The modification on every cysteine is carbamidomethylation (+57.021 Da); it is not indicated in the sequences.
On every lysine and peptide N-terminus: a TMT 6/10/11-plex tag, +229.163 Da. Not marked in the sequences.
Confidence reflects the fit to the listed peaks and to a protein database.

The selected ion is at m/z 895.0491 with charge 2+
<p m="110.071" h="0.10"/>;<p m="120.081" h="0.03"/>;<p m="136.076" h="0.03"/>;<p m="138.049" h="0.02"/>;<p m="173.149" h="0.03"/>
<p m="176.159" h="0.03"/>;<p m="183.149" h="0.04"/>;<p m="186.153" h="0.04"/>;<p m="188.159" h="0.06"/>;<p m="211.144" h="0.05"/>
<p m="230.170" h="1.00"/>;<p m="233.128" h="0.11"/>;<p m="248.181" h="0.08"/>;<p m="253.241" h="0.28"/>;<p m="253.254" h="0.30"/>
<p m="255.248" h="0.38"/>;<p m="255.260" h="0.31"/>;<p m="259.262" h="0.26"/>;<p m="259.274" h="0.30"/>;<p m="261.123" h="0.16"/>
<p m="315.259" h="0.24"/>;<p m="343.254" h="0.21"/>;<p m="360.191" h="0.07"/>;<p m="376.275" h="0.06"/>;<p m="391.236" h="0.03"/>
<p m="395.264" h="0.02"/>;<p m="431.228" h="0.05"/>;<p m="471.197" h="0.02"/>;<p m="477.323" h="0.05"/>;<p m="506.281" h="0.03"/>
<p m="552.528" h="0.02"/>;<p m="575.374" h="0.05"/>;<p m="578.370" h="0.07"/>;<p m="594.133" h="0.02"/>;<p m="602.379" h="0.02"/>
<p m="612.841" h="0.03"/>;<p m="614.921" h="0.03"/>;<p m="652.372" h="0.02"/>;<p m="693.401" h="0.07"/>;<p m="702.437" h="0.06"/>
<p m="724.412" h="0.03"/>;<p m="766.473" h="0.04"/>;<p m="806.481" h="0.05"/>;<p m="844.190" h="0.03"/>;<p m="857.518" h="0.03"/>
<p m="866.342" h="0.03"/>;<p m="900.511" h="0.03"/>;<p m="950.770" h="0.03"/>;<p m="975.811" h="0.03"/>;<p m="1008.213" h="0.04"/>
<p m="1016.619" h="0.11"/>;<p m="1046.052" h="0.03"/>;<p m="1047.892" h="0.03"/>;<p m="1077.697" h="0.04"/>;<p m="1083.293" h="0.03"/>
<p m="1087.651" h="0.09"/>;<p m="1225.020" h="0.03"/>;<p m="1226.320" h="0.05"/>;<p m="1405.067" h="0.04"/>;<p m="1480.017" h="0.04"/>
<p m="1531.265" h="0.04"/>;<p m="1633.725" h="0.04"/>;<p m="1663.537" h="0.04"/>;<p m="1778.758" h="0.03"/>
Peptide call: IPYVAPLLDTTK [99%]
Modified residues: only the fixed ones
Elemental formula: C79[13C]8H143N15[15N]2O22
Calculated mass: 1788.0803 Da
Precursor mass error: +1.9 ppm
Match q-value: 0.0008
Protein's organism: Mytilus galloprovincialis
Neutral mass: 1788.084 Da
Order not shown by the fragments: P2-V4, P6-L7
Peaks accounted for: 376.275 -> y1, 477.323 -> y2, 578.370 -> y3, 693.401 -> y4, 806.481 -> y5, 1016.619 -> y7, 1087.651 -> y8, 343.254 -> b1, 702.437 -> b4, 315.259 -> a1, 575.374 -> a3, 136.076 -> imm Y, 230.170 -> whole tag

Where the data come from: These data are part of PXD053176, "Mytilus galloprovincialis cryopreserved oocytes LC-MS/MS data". Species: Mytilus galloprovincialis. Conditions of this sample: material: oocytes; multiplexed conditions: seawater control, DMSO 1.5 M, ethylene glycol 1.5 M, each cryoprotectant with flash freezing or monitored slow freezing; fraction: 7. Peptides were generated by digestion with trypsin. Acquisition was done on LTQ Orbitrap Elite.